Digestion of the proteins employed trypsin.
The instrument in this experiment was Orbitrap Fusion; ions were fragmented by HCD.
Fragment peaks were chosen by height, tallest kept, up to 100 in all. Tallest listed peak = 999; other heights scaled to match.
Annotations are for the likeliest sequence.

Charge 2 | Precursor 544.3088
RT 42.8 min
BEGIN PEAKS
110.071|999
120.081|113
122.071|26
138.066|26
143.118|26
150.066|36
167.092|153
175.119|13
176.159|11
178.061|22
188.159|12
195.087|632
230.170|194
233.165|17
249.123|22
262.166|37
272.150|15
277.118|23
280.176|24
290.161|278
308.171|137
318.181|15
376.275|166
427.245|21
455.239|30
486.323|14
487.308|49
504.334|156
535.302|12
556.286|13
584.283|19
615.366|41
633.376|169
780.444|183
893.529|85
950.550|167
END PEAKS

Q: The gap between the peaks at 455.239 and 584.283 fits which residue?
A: The gap comes to 129.044. The residue that fits is glutamate (E), residue mass 129.043.

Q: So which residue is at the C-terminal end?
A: Lysine [K].

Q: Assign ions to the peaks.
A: y1 +K[TMT6plex] = 376.275, y2 +Q = 504.334, y3 +E = 633.376, y4 +F = 780.444, y5 +L = 893.529, y6 +G = 950.550, b2 +HG = 195.087, b3 +L = 308.171, b4 +F = 455.239, b5 +E = 584.283, y2-H2O = 486.323, y2-NH3 = 487.308, y3-H2O = 615.366, b3-H2O = 290.161, a2 = 167.092, a3 = 280.176, a4 = 427.245, a5 = 556.286, precursor-H2O++ = 535.302, FE-CO internal = 249.123, FE internal = 277.118, GLF internal = 318.181, H immonium = 110.071, F immonium = 120.081, whole tag = 230.170

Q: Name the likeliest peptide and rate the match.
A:
- HGLFEQK[TMT6plex] | 99%

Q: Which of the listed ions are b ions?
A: b2, b3, b4 and b5.

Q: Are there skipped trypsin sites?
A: There are none.

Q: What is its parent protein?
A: 40S ribosomal protein S24 (RpS24, Q9W229), residues 95 to 101.

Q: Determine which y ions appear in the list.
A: y1, y2, y3, y4, y5 and y6.